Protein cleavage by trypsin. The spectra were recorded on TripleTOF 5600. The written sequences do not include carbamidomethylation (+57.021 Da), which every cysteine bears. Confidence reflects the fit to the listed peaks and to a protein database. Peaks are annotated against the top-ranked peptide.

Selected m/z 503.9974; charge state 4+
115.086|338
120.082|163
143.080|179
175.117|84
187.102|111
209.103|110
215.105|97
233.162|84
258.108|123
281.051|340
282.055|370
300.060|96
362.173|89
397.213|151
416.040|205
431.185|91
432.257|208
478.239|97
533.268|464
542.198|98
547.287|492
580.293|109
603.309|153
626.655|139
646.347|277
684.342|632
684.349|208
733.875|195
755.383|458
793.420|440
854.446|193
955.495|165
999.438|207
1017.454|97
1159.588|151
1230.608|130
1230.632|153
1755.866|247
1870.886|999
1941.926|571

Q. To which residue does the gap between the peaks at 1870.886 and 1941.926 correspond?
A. They sit 71.040 apart, and that matches alanine (A) (residue mass 71.037).

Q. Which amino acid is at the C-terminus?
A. The residue is arginine (R).

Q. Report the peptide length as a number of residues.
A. Residue count: 20.

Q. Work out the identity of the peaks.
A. 115.086 [a2], 120.082 [immonium F], 143.080 [b2], 175.117 [y1], 209.103 [int AH], 215.105 [int DV], 258.108 [b3], 432.257 [y4], 547.287 [y5], 580.293 [y11++], 684.342 [y6], 733.875 [y14++], 755.383 [y7], 854.446 [y8], 955.495 [y9], 1159.588 [y11], 1230.632 [y12], 1755.866 [y17], 1870.886 [y18], 1941.926 [y19]

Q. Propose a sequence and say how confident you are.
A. {"AADAM(+15.99)AHVAGFTVAHDVSAR": 0.99}

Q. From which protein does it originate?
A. Fumarylacetoacetate hydrolase domain-containing protein 2 (FAHD2A, A0A8D0XGB3), residues 174 to 193 (other genes whose proteins hold it: 10).

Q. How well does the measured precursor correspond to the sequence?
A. m/z (calc) = 503.9956; error = +3.5 ppm.

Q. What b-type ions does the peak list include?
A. b2 and b3.

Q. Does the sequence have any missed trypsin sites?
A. None.